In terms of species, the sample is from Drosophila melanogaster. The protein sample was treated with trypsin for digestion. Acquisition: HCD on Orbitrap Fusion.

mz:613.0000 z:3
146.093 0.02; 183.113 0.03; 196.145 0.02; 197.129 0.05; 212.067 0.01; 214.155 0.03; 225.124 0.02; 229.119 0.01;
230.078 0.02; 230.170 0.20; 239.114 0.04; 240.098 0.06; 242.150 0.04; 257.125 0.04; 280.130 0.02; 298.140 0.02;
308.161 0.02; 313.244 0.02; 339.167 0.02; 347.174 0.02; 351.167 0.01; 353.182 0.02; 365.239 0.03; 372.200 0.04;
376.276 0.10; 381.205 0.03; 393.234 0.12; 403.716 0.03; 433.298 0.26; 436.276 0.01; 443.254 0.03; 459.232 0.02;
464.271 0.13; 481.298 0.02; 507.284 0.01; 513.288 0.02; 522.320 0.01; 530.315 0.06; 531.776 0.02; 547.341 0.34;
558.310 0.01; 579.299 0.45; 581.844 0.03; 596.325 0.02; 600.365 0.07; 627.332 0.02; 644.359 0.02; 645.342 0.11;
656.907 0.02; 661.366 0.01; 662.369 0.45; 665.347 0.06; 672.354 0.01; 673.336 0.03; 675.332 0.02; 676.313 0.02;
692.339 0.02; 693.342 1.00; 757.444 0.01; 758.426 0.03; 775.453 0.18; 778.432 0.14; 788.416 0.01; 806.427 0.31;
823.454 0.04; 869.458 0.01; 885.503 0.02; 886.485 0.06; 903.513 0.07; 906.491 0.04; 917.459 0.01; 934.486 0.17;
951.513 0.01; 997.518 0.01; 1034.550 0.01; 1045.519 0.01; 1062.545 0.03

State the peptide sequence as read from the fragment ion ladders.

Given a precursor m/z of 613.0000 and a charge of 3+, the neutral mass equals 1835.978 Da.

y-ion series, C-terminus onward, starting at 19.018 (water plus a proton):
y1 376.276: +357.258 = K(+229.16)
y2 433.298: +57.022 = G
y3 547.341: +114.043 = N
y4 662.369: +115.028 = D
y5 775.453: +113.084 = L/I
y6 903.513: +128.060 = Q
Interval from the last y ion to the full peptide (MH+): 933.47 = an unread stretch

Take a proton (1.007) as the start and read the b series from the N-terminus:
b1 393.234: +392.227 = Y with the terminal +229.16
b2 464.271: +71.037 = A
b3 579.299: +115.028 = D
b4 693.342: +114.043 = N
b5 806.427: +113.085 = L/I
b6 934.486: +128.059 = Q
b7 1062.545: +128.059 = Q

Assigned peptide [TMT6plex]-YADNLQQLDNGK[TMT6plex], theoretical mass 1835.978 Da. Caveat: nothing in these steps tells L from I.

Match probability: 99%
Peak labels:
mz,ion
376.28,y1
433.30,y2
547.34,y3
662.37,y4
775.45,y5
903.51,y6
393.23,b1
464.27,b2
579.30,b3
693.34,b4
806.43,b5
934.49,b6
1062.55,b7
530.32,y3-NH3
644.36,y4-H2O
645.34,y4-NH3
757.44,y5-H2O
758.43,y5-NH3
885.50,y6-H2O
886.49,y6-NH3
443.25,y6-H2O 2+
507.28,y7-H2O 2+
675.33,b4-H2O
676.31,b4-NH3
788.42,b5-H2O
917.46,b6-NH3
1045.52,b7-NH3
365.24,a1
436.28,a2
665.35,a4
778.43,a5
906.49,a6
1034.55,a7
214.16,int(LQ-CO)
229.12,int(LD)
230.08,int(DN)
242.15,int(LQ)
257.13,int(QQ)
230.17,cleaved tag